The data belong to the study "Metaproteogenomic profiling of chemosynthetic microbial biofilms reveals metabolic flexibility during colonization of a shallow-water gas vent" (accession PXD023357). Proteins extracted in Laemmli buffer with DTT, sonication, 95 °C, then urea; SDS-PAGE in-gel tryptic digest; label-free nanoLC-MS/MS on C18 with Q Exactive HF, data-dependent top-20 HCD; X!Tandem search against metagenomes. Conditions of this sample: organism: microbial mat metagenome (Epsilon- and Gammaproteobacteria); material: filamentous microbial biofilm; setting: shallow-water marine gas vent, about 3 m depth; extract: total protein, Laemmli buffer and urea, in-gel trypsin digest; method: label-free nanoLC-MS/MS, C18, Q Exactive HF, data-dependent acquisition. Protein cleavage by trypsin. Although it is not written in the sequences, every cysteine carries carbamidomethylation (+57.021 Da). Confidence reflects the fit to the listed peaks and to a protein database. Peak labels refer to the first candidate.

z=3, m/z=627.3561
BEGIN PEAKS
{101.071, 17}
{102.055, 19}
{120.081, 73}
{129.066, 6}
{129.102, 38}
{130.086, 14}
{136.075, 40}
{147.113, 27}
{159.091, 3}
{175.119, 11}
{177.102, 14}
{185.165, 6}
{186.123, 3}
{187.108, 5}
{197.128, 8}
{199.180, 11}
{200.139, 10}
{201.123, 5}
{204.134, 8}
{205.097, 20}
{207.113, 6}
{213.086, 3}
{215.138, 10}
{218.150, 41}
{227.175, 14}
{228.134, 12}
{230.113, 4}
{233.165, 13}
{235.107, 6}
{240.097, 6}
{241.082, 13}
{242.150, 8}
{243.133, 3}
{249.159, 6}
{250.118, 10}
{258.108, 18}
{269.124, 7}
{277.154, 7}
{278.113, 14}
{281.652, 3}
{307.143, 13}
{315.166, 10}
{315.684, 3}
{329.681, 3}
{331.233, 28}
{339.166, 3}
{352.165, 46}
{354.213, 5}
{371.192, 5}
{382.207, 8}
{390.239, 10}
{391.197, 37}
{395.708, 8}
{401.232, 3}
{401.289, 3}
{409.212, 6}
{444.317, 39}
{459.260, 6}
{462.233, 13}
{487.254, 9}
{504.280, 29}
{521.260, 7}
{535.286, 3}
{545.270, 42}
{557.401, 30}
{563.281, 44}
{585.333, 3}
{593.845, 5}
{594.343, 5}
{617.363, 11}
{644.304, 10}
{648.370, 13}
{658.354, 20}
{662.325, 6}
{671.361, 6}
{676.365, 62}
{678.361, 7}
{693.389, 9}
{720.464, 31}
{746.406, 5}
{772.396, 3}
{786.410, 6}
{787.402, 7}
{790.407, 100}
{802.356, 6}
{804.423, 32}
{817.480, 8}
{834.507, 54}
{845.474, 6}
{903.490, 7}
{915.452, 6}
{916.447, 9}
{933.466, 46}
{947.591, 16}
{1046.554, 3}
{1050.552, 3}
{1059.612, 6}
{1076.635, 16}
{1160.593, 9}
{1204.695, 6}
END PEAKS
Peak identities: 147.113 = y(1) +K; 218.150 = y(2) +A; 331.233 = y(3) +I; 444.317 = y(4) +L; 557.401 = y(5) +L; 720.464 = y(6) +Y; 834.507 = y(7) +N; 947.591 = y(8) +L; 1076.635 = y(9) +E; 1204.695 = y(10) +Q; 186.123 = b(2) +KG; 315.166 = b(3) +E; 462.233 = b(4) +F; 563.281 = b(5) +T; 676.365 = b(6) +I; 804.423 = b(7) +Q; 933.466 = b(8) +E; 1046.554 = b(9) +L; 1160.593 = b(10) +N; 662.325 = b(11)++ +Y; 129.102 = y(1)-H2O; 130.086 = y(1)-NH3; 200.139 = y(2)-H2O; 201.123 = y(2)-NH3; 817.480 = y(7)-NH3; 1059.612 = y(9)-NH3; 593.845 = y(10)-H2O++; 545.270 = b(5)-H2O; 658.354 = b(6)-H2O; 329.681 = b(6)-H2O++; 786.410 = b(7)-H2O; 787.402 = b(7)-NH3; 915.452 = b(8)-H2O; 916.447 = b(8)-NH3; 535.286 = a(5); 648.370 = a(6); 197.128 = internal TI-H2O; 199.180 = internal LL-CO; 215.138 = internal TI; 227.175 = internal LL; 228.134 = internal LN; 230.113 = internal QE-CO; 240.097 = internal QE-H2O; 242.150 = internal IQ; 243.133 = internal EL; 249.159 = internal YL-CO; 250.118 = internal NY-CO; 258.108 = internal QE; 277.154 = internal YL; 278.113 = internal NY; 371.192 = internal IQE; 390.239 = internal YLL; 391.197 = internal LNY; 504.280 = internal LNYL; 101.071 = imm. Q; 102.055 = imm. E; 120.081 = imm. F; 136.075 = imm. Y; 594.343 = y(10)-H2O++ 13C
Candidate peptides: {"KGEFTIQELNYLLIAK": "99%"}
Modifications: none | Calculated mass: 1879.0455 Da | Precursor error: +0.5 ppm | Matched intensity: 72% | Bonds covered: 14 of 15 | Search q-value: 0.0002 | Residues whose order the peaks leave open: K1-G2